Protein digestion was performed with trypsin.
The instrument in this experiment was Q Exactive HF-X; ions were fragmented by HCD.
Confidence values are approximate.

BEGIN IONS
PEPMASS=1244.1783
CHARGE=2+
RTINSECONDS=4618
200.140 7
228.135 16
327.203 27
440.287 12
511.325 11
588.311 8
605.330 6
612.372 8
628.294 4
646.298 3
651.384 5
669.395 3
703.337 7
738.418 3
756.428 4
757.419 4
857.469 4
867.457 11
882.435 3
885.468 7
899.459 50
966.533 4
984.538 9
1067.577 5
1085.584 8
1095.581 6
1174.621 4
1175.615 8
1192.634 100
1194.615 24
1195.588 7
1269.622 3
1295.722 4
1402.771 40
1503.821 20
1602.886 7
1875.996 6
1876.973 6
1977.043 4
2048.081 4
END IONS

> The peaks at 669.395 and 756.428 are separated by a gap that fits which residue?
Taking the difference yields 87.033, in agreement with serine (S), residue mass 87.032.

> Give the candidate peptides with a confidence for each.
#1 NIVIATGSEVTPLPPVPVDNAQQK | 0.99

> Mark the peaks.
588.311 [y5], 703.337 [y6], 899.459 [y8], 1095.581 [y10], 1192.634 [y11], 1402.771 [y13], 1503.821 [y14], 1602.886 [y15], 1875.996 [y18], 1977.043 [y19], 2048.081 [y20], 228.135 [b2], 327.203 [b3], 440.287 [b4], 511.325 [b5], 612.372 [b6], 669.395 [b7], 756.428 [b8], 885.468 [b9], 984.538 [b10], 1085.584 [b11], 1295.722 [b13], 882.435 [y8-NH3], 1174.621 [y11-H2O], 1175.615 [y11-NH3], 857.469 [y16-H2O++], 651.384 [b7-H2O], 738.418 [b8-H2O], 867.457 [b9-H2O], 966.533 [b10-H2O], 1067.577 [b11-H2O], 200.140 [a2], 605.330 [internal PPVPVD]

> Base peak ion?
Ion y11 is the peak at m/z 1192.634: the last 11 residues (PPVPVDNAQQK), charge 1+.

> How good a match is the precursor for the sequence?
By calculation the m/z is 1244.1763, which means an error of +1.6 ppm.

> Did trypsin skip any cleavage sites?
No missed cleavages.